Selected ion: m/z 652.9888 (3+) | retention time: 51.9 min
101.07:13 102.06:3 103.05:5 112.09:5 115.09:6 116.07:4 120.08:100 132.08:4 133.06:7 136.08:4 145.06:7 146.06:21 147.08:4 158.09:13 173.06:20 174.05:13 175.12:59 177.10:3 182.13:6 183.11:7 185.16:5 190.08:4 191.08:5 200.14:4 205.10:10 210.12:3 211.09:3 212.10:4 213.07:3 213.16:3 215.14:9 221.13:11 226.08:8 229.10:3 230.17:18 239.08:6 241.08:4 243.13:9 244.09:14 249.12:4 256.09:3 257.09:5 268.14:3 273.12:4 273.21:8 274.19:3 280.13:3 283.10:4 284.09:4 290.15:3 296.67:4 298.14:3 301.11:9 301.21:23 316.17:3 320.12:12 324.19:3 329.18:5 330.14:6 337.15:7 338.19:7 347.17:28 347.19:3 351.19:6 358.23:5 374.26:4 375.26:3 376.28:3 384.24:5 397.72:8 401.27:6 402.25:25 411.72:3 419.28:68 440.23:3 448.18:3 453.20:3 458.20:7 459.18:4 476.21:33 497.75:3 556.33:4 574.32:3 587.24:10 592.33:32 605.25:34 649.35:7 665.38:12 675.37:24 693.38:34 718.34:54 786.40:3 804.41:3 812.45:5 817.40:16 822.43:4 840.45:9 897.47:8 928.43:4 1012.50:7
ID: (+229.16)-ATW(+3.99)TFGDQVLEEGDR, probable, 90%
Modifications: a TMT 6/10/11-plex tag on the N-terminus and oxidation to kynurenine on W3; Elemental formula: C82[13C]4H130N21[15N]O30; Mass error: +0.9 ppm; Bond coverage: 14 of 14; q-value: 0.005; Source protein: Titin (Ttn, A2ASS6); Protein positions: 15215-15229; Species: Mus musculus; Precursor neutral mass: 1955.945 Da; Order not fixed by the main ion series: none
Peak identities: 120.08: Imm-F, 175.12: y1+, 718.34: y6+, 693.38: b4+, 605.25: y5+, 476.21: y4+, 592.33: b3+, 347.17: y3+, 402.25: b2+, 675.37: b4-H2O+, 301.21: b1+, 173.06: internal-GD, 230.17: tag ion, 817.40: y7+, 244.09: internal-DQ, 101.07: Imm-Q, 158.09: y1-NH3+, 320.12: internal-FGD, 665.38: a4+, 221.13: internal-TF-CO, 205.10: internal-FG, 587.24: y5-H2O+, 840.45: b5+, 301.11: internal-GDQ, 215.14: internal-LE-CO, 243.13: internal-LE, 897.47: b6+, 273.21: a1+, 1012.50: b7+, 458.20: y4-H2O+, 145.06: internal-GD-CO, 330.14: y3-NH3+, 112.09: Imm-R-NH3, 384.24: b2-H2O+, 185.16: internal-VL-CO, 812.45: a5+, 374.26: a2+, 249.12: internal-TF, 273.12: y2-NH3+, 822.43: b5-H2O+, 928.43: y8-NH3+, 459.18: y4-NH3+, 102.06: Imm-E, 290.15: y2+, 448.18: internal-FGDQ, 177.10: internal-FG-CO, 213.16: internal-VL, 574.32: b3-H2O+

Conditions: Material from Mus musculus was analysed. Experimental condition: strain: C57BL/6 background; material: tibialis anterior muscle; health: mixed: healthy and Duchenne muscular dystrophy models; time: 16 weeks of age; multiplexed genotypes: wild type, mdx, mdx52 (3 mice each); fraction: IEF fraction 11. Digestion enzyme: trypsin. Tandem mass spectra were obtained on Q Exactive by means of HCD fragmentation.